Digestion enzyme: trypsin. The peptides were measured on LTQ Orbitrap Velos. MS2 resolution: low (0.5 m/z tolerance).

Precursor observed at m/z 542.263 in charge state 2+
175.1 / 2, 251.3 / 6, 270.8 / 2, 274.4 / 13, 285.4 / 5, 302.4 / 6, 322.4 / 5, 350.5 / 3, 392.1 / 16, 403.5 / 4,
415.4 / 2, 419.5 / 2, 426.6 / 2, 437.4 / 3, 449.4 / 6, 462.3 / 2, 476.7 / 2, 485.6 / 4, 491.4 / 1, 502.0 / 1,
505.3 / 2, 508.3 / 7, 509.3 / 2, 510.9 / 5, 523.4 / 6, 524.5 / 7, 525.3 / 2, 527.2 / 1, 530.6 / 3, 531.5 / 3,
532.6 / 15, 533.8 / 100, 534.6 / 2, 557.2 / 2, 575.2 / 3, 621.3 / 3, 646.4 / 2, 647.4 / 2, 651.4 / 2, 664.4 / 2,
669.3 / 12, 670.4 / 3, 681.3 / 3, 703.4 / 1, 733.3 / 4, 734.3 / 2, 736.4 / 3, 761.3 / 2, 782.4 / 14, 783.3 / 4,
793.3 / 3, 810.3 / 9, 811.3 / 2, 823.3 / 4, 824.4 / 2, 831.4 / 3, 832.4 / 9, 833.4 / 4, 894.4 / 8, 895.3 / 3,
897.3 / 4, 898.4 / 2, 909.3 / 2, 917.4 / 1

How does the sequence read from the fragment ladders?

Precursor at m/z 542.263 and 2+, hence neutral mass 1082.511 Da.

Series: y; read from: C-terminus; start: water plus a proton (19.018):
y1 175.1: +156.1 = R
y 669.3: +494.2 = an unresolved gap
y 782.4: +113.1 = L/I
y 897.3: +114.9 = D
MH+ minus the last y ion: 186.2 = W

b series, read from the N-terminus, starting from a proton (1.007):
b 681.3: +680.3 = an unresolved gap
b 810.3: +129.0 = E
Whole peptide (MH+, less water) minus the last b ion: 255.2 = a gap, perhaps R + V

Across the two ladders, b 681.3 to the complement of y 669.3: 266.1 = a gap, perhaps E + H
Across the two ladders, b 810.3 to the complement of y 175.1: 99.1 = V

Putting the steps together: WDL{266.1}EVR. This is not a full sequence. Mass does not tell L from I, so L stands for either.

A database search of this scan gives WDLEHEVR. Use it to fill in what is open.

266.1: EH, 266.102 by calculation
The whole peptide comes to 1082.515 Da, against 1082.511 measured.

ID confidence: 0.99
What each peak is:
392.1 y6^2+
782.4 y6
669.3 y5
810.3 b6
783.3 y6 13C
897.3 y7
670.4 y5 13C
681.3 b5
811.3 b6 13C
175.1 y1
898.4 y7 13C